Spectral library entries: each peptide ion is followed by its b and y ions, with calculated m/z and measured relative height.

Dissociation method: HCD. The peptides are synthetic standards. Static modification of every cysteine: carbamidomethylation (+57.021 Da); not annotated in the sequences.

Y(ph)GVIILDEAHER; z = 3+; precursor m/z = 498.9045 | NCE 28
peak 175.119 I=13 [y1]
peak 256.632 I=4 [y4(2+)]
peak 301.058 I=34 [b2]
peak 304.162 I=11 [y2]
peak 321.154 I=4 [y5(2+)]
peak 378.667 I=16 [y6(2+)]
peak 400.127 I=40 [b3]
peak 435.209 I=70 [y7(2+)]
peak 441.220 I=13 [y3]
peak 491.751 I=75 [y8(2+)]
peak 512.258 I=21 [y4]
peak 513.211 I=3 [b4]
peak 548.293 I=65 [y9(2+)]
peak 597.828 I=5 [y10(2+)]
peak 626.338 I=12 [y11(2+)]
peak 641.300 I=24 [y5]
peak 756.327 I=86 [y6]
peak 869.411 I=100 [y7]
peak 982.495 I=22 [y8]

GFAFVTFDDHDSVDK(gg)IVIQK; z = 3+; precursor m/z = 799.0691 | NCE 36
peak 147.113 I=13 [y1]
peak 205.097 I=100 [b2]
peak 275.171 I=26 [y2]
peak 276.134 I=73 [b3]
peak 388.255 I=34 [y3]
peak 423.203 I=6 [b4]
peak 487.324 I=25 [y4]
peak 600.408 I=5 [y5]
peak 698.383 I=6 [y11(2+)]
peak 755.897 I=6 [y12(2+)]
peak 813.410 I=4 [y13(2+)]
peak 842.546 I=7 [y6]
peak 886.944 I=4 [y14(2+)]
peak 937.468 I=11 [y15(2+)]
peak 957.573 I=6 [y7]
peak 1056.641 I=3 [y8]
peak 1143.673 I=4 [y9]
peak 1258.700 I=4 [y10]
peak 1625.813 I=3 [y13]

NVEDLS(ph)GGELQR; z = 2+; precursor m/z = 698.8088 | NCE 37
peak 175.119 I=80 [y1]
peak 214.119 I=100 [b2]
peak 303.178 I=30 [y2]
peak 343.161 I=30 [b3]
peak 416.262 I=51 [y3]
peak 458.188 I=17 [b4]
peak 545.304 I=25 [y4]
peak 602.326 I=43 [y5]
peak 659.347 I=94 [y6]
peak 826.345 I=15 [y7]
peak 1054.456 I=5 [y9]

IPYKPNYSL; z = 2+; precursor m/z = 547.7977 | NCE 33
peak 132.102 I=16 [y1]
peak 211.144 I=11 [b2]
peak 219.134 I=28 [y2]
peak 382.197 I=10 [y3]
peak 482.250 I=11 [b8(2+)]
peak 491.256 I=100 [y8(2+)]
peak 496.240 I=1 [y4]
peak 502.302 I=3 [b4]
peak 593.293 I=64 [y5]
peak 713.398 I=4 [b6]
peak 721.388 I=30 [y6]
peak 876.461 I=6 [b7]
peak 884.451 I=40 [y7]
peak 963.493 I=6 [b8]
peak 981.504 I=40 [y8]

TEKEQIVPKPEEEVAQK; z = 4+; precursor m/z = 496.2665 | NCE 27
peak 147.113 I=4 [y1]
peak 231.098 I=4 [b2]
peak 275.171 I=2 [y2]
peak 308.650 I=4 [b5(2+)]
peak 346.208 I=7 [y3]
peak 365.193 I=10 [b6(2+)]
peak 385.540 I=4 [y10(3+)]
peak 414.727 I=4 [b7(2+)]
peak 418.563 I=2 [y11(3+)]
peak 445.277 I=6 [y4]
peak 465.232 I=10 [y8(2+)]
peak 488.235 I=2 [b4]
peak 529.280 I=6 [y9(2+)]
peak 574.320 I=3 [y5]
peak 577.806 I=100 [y10(2+)]
peak 584.656 I=22 [y15(3+)]
peak 616.294 I=20 [b5]
peak 627.340 I=23 [y11(2+)]
peak 627.670 I=16 [y16(3+)]
peak 683.882 I=5 [y12(2+)]
peak 703.362 I=2 [y6]
peak 704.870 I=1 [b12(2+)]
peak 729.378 I=29 [b6]
peak 769.391 I=4 [b13(2+)]
peak 812.433 I=2 [y14(2+)]
peak 828.446 I=3 [b7]
peak 929.457 I=33 [y8]

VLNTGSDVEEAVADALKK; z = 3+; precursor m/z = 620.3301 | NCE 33
peak 147.113 I=16 [y1]
peak 213.160 I=81 [b2]
peak 275.208 I=29 [y2]
peak 323.200 I=4 [y6(2+)]
peak 327.203 I=17 [b3]
peak 372.734 I=8 [y7(2+)]
peak 388.292 I=11 [y3]
peak 408.253 I=4 [y8(2+)]
peak 428.250 I=5 [b4]
peak 459.329 I=38 [y4]
peak 472.774 I=5 [y9(2+)]
peak 537.295 I=6 [y10(2+)]
peak 574.356 I=35 [y5]
peak 586.830 I=8 [y11(2+)]
peak 644.343 I=8 [y12(2+)]
peak 645.393 I=100 [y6]
peak 687.331 I=9 [b7]
peak 687.859 I=19 [y13(2+)]
peak 716.370 I=52 [y14(2+)]
peak 744.461 I=63 [y7]
peak 766.894 I=55 [y15(2+)]
peak 786.399 I=5 [b8]
peak 815.499 I=48 [y8]
peak 823.915 I=77 [y16(2+)]
peak 880.457 I=16 [y17(2+)]
peak 915.442 I=4 [b9]
peak 944.541 I=75 [y9]
peak 1044.484 I=2 [b10]
peak 1073.584 I=95 [y10]
peak 1115.521 I=1 [b11]
peak 1172.652 I=25 [y11]
peak 1287.679 I=18 [y12]
peak 1374.711 I=11 [y13]
peak 1431.733 I=22 [y14]

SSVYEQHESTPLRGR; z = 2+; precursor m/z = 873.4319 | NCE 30
peak 175.071 I=4 [b2]
peak 175.119 I=17 [y1]
peak 232.140 I=30 [y2]
peak 274.140 I=16 [b3]
peak 388.242 I=4 [y3]
peak 437.203 I=11 [b4]
peak 526.783 I=25 [y9(2+)]
peak 566.246 I=9 [b5]
peak 590.813 I=100 [y10(2+)]
peak 598.378 I=18 [y5]
peak 655.334 I=15 [y11(2+)]
peak 694.304 I=4 [b6]
peak 699.426 I=10 [y6]
peak 736.866 I=31 [y12(2+)]
peak 757.865 I=4 [b13(2+)]
peak 786.458 I=44 [y7]
peak 829.916 I=6 [y14(2+)]
peak 831.363 I=19 [b7]
peak 915.501 I=14 [y8]
peak 960.406 I=46 [b8]
peak 1047.438 I=8 [b9]
peak 1052.560 I=10 [y9]
peak 1148.485 I=9 [b10]
peak 1180.618 I=3 [y10]
peak 1514.723 I=12 [b13]
peak 1571.745 I=9 [b14]

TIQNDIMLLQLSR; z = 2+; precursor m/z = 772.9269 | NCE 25
peak 175.119 I=13 [y1]
peak 215.139 I=36 [b2]
peak 262.151 I=24 [y2]
peak 343.198 I=23 [b3]
peak 375.235 I=30 [y3]
peak 457.241 I=6 [b4]
peak 503.294 I=56 [y4]
peak 572.267 I=21 [b5]
peak 616.378 I=57 [y5]
peak 665.861 I=60 [y11(2+)]
peak 685.352 I=10 [b6]
peak 722.403 I=2 [y12(2+)]
peak 729.462 I=52 [y6]
peak 816.392 I=6 [b7]
peak 860.502 I=100 [y7]
peak 929.476 I=7 [b8]
peak 973.586 I=38 [y8]
peak 1042.560 I=7 [b9]
peak 1088.613 I=29 [y9]
peak 1170.619 I=3 [b10]
peak 1202.656 I=73 [y10]
peak 1283.703 I=2 [b11]
peak 1330.715 I=46 [y11]

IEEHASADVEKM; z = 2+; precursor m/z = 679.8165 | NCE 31
peak 150.058 I=7 [y1]
peak 243.134 I=38 [b2]
peak 278.153 I=100 [y2]
peak 372.177 I=7 [b3]
peak 390.184 I=2 [y7(2+)]
peak 407.196 I=21 [y3]
peak 427.188 I=9 [b8(2+)]
peak 476.722 I=2 [b9(2+)]
peak 494.232 I=41 [y9(2+)]
peak 506.264 I=21 [y4]
peak 509.235 I=35 [b4]
peak 541.243 I=5 [b10(2+)]
peak 558.753 I=47 [y10(2+)]
peak 580.273 I=47 [b5]
peak 605.291 I=8 [b11(2+)]
peak 621.291 I=7 [y5]
peak 623.274 I=27 [y11(2+)]
peak 667.305 I=18 [b6]
peak 692.328 I=11 [y6]
peak 738.342 I=13 [b7]
peak 779.360 I=33 [y7]
peak 850.398 I=39 [y8]
peak 853.369 I=77 [b8]
peak 952.437 I=58 [b9]
peak 987.456 I=19 [y9]
peak 1081.480 I=99 [b10]
peak 1116.499 I=15 [y10]
peak 1209.575 I=3 [b11]
peak 1245.542 I=4 [y11]